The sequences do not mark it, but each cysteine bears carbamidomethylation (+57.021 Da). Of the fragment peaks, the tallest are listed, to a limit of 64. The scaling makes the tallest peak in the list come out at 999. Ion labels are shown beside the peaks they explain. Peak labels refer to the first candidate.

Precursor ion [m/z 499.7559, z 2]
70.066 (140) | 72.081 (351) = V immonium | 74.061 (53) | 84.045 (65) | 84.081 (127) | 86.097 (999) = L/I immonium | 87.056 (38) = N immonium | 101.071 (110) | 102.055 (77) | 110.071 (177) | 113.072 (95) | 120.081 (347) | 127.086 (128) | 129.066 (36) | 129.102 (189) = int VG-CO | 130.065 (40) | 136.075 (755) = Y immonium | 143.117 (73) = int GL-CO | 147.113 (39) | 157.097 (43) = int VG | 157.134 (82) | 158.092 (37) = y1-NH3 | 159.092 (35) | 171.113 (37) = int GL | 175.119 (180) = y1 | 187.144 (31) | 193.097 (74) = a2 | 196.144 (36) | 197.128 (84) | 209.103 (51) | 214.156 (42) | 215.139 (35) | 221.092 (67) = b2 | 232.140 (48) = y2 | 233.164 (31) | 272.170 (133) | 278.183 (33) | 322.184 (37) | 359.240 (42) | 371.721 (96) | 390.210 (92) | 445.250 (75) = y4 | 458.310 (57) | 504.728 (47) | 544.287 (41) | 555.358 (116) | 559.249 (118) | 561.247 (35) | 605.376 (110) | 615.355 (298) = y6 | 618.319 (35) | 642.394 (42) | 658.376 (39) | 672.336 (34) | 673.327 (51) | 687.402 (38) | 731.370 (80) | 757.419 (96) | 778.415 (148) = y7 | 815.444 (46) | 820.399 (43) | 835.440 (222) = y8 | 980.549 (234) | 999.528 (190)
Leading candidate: YGYGLNVGR
Certainty: very strong, 99%
Modified residues: none
Molecular formula: C45H67N13O13
Monoisotopic mass: 997.4981 Da
Precursor mass error: -0.9 ppm
Share of listed intensity explained: 49%
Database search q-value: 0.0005
Order taken from the database: G4-L5, N6-V7

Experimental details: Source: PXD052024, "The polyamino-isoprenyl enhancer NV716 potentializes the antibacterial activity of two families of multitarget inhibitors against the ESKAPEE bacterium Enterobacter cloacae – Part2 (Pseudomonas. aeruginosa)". Sample organism: Pseudomonas aeruginosa BWHPSA046. The sample: strain: PAO1; material: total cell lysate; extract: streptavidin enrichment of desthiobiotin-clicked proteins. Digestion was done with trypsin. Data acquired on Q Exactive Plus. Fragment m/z values are singly charged equivalents where a charge could be assigned, and as recorded otherwise.